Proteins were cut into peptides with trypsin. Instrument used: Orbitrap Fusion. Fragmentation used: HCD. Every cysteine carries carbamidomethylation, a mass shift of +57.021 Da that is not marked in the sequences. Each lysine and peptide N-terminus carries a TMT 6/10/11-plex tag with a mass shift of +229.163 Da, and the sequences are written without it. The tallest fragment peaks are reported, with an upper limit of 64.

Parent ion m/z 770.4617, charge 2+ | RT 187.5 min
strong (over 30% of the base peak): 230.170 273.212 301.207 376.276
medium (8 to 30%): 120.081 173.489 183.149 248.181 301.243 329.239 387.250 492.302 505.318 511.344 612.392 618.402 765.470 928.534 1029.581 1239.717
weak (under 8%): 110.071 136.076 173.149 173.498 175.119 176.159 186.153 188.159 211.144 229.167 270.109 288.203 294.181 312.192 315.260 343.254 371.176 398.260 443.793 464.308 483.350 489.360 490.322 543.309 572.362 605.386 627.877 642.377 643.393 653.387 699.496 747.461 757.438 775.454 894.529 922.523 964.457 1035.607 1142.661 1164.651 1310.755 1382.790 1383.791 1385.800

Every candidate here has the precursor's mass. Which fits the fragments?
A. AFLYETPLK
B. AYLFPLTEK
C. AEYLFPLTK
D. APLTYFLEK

The answer is APLTYFLEK, option D. Compare the matched b and y ions: 5 for A, 6 for B, 4 for C and 16 for D.

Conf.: very strong, 99%
Annotated peaks: immonium F at 120.081; immonium Y at 136.076; internal PL-CO at 183.149; internal PL at 211.144; tag ion at 230.170; a1 at 273.212; internal PLT-H2O at 294.181; b1 at 301.207; internal PLT at 312.192; y1 at 376.276; b2 at 398.260; a3 at 483.350; y2 at 505.318; b3 at 511.344; b4 at 612.392; y3 at 618.402; y4-H2O at 747.461; b5-H2O at 757.438; y4 at 765.470; b5 at 775.454; a6 at 894.529; b6 at 922.523; y5 at 928.534; y6 at 1029.581; b7 at 1035.607; y7 at 1142.661; b8 at 1164.651; y8 at 1239.717